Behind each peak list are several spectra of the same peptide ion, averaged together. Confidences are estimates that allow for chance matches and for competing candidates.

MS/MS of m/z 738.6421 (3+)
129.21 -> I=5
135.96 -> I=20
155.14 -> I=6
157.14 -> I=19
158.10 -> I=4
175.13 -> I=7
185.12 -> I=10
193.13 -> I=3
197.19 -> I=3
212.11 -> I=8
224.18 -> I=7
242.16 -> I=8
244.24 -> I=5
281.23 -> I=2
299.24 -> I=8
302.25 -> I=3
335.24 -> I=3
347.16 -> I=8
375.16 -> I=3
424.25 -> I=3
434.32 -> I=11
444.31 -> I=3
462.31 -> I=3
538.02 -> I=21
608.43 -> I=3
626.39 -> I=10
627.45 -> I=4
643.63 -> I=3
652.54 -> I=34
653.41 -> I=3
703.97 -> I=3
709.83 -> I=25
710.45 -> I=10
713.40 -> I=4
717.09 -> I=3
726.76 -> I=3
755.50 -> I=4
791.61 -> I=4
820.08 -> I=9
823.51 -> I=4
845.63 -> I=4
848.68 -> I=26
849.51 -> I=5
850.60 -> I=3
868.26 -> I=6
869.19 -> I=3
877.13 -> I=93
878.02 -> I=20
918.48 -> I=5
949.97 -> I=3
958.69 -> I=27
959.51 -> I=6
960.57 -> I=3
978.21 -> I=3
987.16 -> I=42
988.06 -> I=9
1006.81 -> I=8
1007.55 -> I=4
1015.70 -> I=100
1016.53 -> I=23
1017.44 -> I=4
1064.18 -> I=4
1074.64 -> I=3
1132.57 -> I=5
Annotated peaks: 135.96 [imm(Y)], 157.14 [a(2) or y(1)-H2O], 175.13 [y(1)], 185.12 [b(2)], 224.18 [b(3)-H2O], 242.16 [b(3)], 244.24 [y(2)-H2O], 281.23 [b(4)-H2O], 299.24 [b(4)], 302.25 [y(3)-NH3], 434.32 [a(5)], 444.31 [b(5)-H2O], 462.31 [b(5)], 538.02 [y(9)²⁺], 626.39 [y(6)], 627.45 [y(6) M+1], 652.54 [y(11)²⁺], 709.83 [y(12)²⁺ or y(20)³⁺], 755.50 [y(7)], 791.61 [y(13)²⁺], 820.08 [y(14)²⁺], 823.51 [b(16)²⁺], 848.68 [y(15)²⁺], 877.13 [y(16)²⁺], 918.48 [y(8)], 958.69 [y(17)²⁺], 987.16 [y(18)²⁺], 1015.70 [y(19)²⁺], 1064.18 [y(20)²⁺], 1074.64 [y(9)]
Ranking:
1. SPGGYGGGYDNDRYEGSYGSR	near certain
Mods: none; Calculated monoisotopic mass: 2212.9046 Da; Share of listed intensity explained: 74%; Cleavages seen: 15 of 20; Residues whose order the peaks leave open: Y9-D10, N11-D12, S17-S20

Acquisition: Species sampled: Zea mays. MS2 fragmentation method: HCD. Low-resolution MS/MS; allow 0.5 m/z on fragment masses.